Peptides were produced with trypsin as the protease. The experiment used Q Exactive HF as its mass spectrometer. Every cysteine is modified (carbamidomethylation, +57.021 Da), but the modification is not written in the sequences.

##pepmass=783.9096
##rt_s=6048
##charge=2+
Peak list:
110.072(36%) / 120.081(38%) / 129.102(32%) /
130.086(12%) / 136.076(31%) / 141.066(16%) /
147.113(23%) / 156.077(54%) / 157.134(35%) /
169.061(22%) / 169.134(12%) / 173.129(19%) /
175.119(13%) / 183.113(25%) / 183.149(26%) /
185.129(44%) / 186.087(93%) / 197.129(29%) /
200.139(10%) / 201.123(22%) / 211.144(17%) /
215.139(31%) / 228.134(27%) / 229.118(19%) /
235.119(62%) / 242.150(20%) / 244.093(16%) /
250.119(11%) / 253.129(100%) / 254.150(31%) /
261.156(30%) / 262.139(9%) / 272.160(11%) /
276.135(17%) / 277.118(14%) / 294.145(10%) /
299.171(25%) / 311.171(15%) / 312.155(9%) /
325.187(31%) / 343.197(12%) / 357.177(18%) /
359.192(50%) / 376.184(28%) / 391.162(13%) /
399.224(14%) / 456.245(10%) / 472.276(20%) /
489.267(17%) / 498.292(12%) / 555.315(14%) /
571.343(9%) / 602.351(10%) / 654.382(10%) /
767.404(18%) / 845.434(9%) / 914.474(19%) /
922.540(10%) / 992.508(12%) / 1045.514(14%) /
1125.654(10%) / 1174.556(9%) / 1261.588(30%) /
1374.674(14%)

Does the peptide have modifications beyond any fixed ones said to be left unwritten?
No, nothing to report.

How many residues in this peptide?
13 residues long.

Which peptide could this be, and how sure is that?
LALNYFNELIDNK, 0.99

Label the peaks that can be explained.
{"y1": 147.113, "y2": 261.156, "y3": 376.184, "y4": 489.267, "y5": 602.351, "y7": 845.434, "y8": 992.508, "b2": 185.129, "y1-H2O": 129.102, "y1-NH3": 130.086, "a2": 157.134, "imm(F)": 120.081, "imm(Y)": 136.076}
Likely interfering peptide: AGITVGVADIVVLPDK (2+), giving b3 242.150, y2 262.139, b4 343.197, y3 359.192, y4 472.276, y5 571.343, y11 1125.654